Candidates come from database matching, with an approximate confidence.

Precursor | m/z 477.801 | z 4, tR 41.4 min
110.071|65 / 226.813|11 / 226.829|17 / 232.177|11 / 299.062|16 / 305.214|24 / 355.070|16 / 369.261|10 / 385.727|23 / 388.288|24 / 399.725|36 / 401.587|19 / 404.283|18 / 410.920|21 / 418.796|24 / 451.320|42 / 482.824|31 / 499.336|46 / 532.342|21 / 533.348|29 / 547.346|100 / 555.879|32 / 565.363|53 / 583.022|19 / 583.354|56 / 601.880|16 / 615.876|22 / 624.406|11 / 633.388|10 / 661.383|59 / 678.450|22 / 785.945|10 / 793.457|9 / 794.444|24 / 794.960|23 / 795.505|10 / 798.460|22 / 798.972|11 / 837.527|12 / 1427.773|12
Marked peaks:
451.320 → y1
565.363 → y2
678.450 → y3
369.261 → b1^2
418.796 → b2^2
482.824 → b3^2
547.346 → b4^2
615.876 → b5^2
410.920 → b5^3
110.071 → Imm-H
305.214 → tag ion
Best hit: (+304.21)-K(+304.21)VQEHLNK(+304.21) (prob. 99%)
Theoretical neutral mass: 1907.1774 Da
Intensity explained: 40%
Backbone bonds with an ion: 7 of 7
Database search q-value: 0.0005
Neutral mass: 1907.175 Da
Order not fixed by the main ion series: none

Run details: Cleavage enzyme: trypsin. What were the spectra measured on? Orbitrap Fusion Lumos.